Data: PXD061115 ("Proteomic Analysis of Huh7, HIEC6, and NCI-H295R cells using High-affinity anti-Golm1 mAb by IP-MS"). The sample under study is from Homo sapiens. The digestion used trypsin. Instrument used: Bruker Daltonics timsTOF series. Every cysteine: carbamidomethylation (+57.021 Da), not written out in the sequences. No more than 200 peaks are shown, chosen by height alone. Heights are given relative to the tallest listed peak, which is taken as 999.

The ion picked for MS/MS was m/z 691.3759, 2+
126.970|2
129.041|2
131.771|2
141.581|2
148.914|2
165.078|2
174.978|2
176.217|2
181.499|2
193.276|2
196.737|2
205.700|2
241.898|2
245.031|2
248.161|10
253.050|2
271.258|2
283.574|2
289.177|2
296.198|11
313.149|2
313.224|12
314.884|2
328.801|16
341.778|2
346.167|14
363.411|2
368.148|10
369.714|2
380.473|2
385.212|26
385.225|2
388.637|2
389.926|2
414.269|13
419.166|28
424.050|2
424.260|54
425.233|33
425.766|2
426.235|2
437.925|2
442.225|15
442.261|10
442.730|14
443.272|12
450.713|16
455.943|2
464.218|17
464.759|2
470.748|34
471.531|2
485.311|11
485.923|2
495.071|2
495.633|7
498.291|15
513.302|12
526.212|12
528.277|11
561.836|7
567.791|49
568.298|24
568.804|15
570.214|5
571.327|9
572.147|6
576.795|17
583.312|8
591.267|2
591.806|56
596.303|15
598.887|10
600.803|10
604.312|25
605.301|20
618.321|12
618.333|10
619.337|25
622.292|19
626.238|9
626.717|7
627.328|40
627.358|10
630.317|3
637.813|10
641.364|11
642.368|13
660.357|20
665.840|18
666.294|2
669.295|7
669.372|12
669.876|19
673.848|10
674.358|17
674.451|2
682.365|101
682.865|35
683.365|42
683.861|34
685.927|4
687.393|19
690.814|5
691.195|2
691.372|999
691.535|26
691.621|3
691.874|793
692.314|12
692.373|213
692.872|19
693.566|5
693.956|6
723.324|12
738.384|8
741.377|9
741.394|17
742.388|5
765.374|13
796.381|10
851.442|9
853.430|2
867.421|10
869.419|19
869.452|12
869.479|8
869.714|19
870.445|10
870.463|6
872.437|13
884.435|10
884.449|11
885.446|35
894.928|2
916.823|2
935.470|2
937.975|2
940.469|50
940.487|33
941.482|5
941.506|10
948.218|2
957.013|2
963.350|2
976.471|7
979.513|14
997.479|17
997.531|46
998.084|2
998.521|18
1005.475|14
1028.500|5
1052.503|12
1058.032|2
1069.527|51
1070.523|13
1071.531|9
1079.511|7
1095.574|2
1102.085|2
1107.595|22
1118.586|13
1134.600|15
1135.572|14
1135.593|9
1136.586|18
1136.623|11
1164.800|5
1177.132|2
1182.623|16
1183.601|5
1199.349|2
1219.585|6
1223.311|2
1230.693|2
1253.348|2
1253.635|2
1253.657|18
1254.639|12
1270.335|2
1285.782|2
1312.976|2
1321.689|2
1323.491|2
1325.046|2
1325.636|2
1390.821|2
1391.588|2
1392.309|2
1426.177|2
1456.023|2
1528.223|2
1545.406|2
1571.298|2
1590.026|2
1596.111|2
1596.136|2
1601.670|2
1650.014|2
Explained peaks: {"691.372": "prec^2+", "691.874": "prec^2+ iso1", "692.373": "prec^2+ iso2", "682.365": "prec-18^2+", "591.806": "y10^2+", "424.260": "b4-18", "1069.527": "y9", "567.791": "b10^2+", "997.531": "b9", "683.365": "prec-18^2+ iso2", "627.328": "y11^2+", "682.865": "prec-18^2+ iso1", "683.861": "prec-18^2+ iso3", "470.748": "y8^2+", "425.233": "b4-17", "940.487": "y8", "385.212": "y3", "568.298": "b10^2+ iso1", "692.872": "prec^2+ iso3", "1253.657": "y11", "741.394": "y6", "1182.623": "y10", "568.804": "b10^2+ iso2", "1134.600": "b10", "979.513": "b9-18", "414.269": "a4", "1070.523": "y9 iso1", "1052.503": "y9-17", "513.302": "b5", "313.224": "b3", "618.321": "b11^2+", "869.452": "y7", "296.198": "b3-17", "641.364": "b6", "884.449": "b8", "485.311": "a5", "867.421": "b8-17", "248.161": "y2", "442.261": "b4", "627.358": "y5", "1071.531": "y9 iso2", "851.442": "y7-18", "738.384": "b7-17", "426.235": "b4-17 iso1"}
Sequences that fit: {"KALEAQNEIHTK": "99%"}
Monoisotopic mass: 1380.7361 Da; Precursor mass error: +0.8 ppm; Matched intensity: 72%; Species: Homo sapiens